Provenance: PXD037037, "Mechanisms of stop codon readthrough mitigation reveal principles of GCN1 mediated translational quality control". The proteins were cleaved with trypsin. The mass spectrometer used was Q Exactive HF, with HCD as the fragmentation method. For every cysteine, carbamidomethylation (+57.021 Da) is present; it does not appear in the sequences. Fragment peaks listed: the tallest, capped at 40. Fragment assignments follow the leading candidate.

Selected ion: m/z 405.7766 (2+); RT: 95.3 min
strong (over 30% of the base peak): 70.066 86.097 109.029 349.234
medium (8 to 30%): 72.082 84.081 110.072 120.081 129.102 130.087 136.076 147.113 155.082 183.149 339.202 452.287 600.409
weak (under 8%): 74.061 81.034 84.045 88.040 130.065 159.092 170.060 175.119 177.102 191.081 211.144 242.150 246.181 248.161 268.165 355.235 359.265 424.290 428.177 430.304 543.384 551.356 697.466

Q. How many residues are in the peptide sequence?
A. Length: 8 residues.

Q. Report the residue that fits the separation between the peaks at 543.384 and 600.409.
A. The distance between the peaks is 57.025, which fits the residue mass of glycine (G), 57.021.

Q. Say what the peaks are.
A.
147.113 → y1
246.181 → y2
359.265 → y3
430.304 → y4
543.384 → y5
600.409 → y6
697.466 → y7
349.234 → y7^2+
211.144 → b2
268.165 → b3
452.287 → b5
129.102 → y1-H2O
130.087 → y1-NH3
183.149 → a2
424.290 → a5
155.082 → int. PG
242.150 → int. GIA
339.202 → int. PGIA
355.235 → int. GIAI
551.356 → int. PGIAIV
70.066 → P immonium
72.082 → V immonium
84.081 → K-NH3 immonium
86.097 → L/I immonium

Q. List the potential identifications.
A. LPGIAIVK (99%)

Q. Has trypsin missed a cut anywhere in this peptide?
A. None were missed.

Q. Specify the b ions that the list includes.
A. b2, b3 and b5.

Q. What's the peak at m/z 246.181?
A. m/z 246.181, ion y2, the last 2 residues (VK), charge 1+.

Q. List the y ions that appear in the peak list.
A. y1, y2, y3, y4, y5, y6 and y7.